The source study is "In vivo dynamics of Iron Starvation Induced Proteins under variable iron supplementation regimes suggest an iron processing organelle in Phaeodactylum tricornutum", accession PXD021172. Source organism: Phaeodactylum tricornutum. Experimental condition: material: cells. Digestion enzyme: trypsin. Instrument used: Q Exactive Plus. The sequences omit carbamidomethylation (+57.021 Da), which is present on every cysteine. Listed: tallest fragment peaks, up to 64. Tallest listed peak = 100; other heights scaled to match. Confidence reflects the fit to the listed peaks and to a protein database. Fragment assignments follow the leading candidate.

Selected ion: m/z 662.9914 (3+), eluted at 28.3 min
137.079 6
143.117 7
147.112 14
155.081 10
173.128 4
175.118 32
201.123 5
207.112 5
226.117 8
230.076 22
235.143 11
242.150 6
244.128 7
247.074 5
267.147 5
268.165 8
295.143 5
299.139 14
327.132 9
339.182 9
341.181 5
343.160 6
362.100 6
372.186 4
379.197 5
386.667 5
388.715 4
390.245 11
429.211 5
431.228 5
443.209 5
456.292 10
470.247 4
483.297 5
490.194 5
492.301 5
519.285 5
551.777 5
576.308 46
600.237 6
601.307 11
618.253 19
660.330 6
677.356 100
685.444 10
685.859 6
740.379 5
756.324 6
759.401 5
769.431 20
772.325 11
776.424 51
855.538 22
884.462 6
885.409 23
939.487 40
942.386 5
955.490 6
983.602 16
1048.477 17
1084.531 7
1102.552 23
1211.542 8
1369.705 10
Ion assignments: [(155.081, "internal-PG"), (173.128, "internal-VT-CO"), (175.118, "y1"), (201.123, "internal-VT"), (226.117, "internal-QP"), (244.128, "internal-DK"), (247.074, "b2"), (268.165, "internal-PGI"), (299.139, "internal-YY-CO"), (327.132, "internal-YY"), (339.182, "y6²⁺"), (362.100, "b3"), (372.186, "internal-DKQ"), (386.667, "b7²⁺"), (388.715, "y7²⁺"), (390.245, "y3"), (431.228, "internal-PGIY"), (443.209, "b8²⁺"), (470.247, "y8²⁺"), (490.194, "b4"), (519.285, "y4"), (551.777, "y9²⁺"), (576.308, "y5"), (600.237, "b5-H2O"), (618.253, "b5"), (660.330, "y6-NH3"), (677.356, "y6"), (740.379, "y13-H2O²⁺"), (759.401, "y7-NH3"), (772.325, "b7"), (776.424, "y7"), (885.409, "b8"), (939.487, "y8"), (1048.477, "b9"), (1084.531, "y9-H2O"), (1102.552, "y9"), (1211.542, "b10"), (1369.705, "y12")]
Rank 1: MDDKQPGIYYVTGESKR
How sure: 99%
Alternatives: none in contention
Chemical formula: C86H135N23O29S
Calculated monoisotopic mass: 1985.9517 Da
Error: +0.3 ppm
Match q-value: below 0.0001
From protein: Heat shock protein 90 (Q5DK78)
Species: Phaeodactylum tricornutum
Precursor neutral mass: 1985.952 Da
Residues the ladder does not order: M1-D2, P6-G7, S15-K16